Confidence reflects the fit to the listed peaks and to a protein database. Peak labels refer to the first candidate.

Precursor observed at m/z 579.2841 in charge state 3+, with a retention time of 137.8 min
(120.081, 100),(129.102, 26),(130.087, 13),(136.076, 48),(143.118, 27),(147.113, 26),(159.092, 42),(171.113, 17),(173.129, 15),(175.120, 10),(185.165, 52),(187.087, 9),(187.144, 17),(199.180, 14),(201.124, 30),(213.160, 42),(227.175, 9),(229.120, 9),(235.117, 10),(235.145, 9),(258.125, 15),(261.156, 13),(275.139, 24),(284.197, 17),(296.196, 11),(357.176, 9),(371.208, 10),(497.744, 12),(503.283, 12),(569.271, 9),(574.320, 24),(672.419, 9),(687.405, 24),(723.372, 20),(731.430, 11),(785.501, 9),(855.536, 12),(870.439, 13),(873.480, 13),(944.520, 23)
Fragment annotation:
m/z 147.113: y1
m/z 723.372: y7
m/z 870.439: y8
m/z 129.102: y1-H2O
m/z 130.087: y1-NH3
m/z 120.081: imm(F)
m/z 136.076: imm(Y)
Call: FAQEYAGVFGDASFVK (60%); something else (40%)
Observed mass: 1734.830 Da

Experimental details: The study covers Caenorhabditis elegans and Homo sapiens. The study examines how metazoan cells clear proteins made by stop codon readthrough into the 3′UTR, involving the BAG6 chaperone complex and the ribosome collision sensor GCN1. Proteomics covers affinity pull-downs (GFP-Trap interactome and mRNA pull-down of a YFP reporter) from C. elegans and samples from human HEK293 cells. Digestion of the proteins employed trypsin. Acquisition: HCD on Q Exactive HF.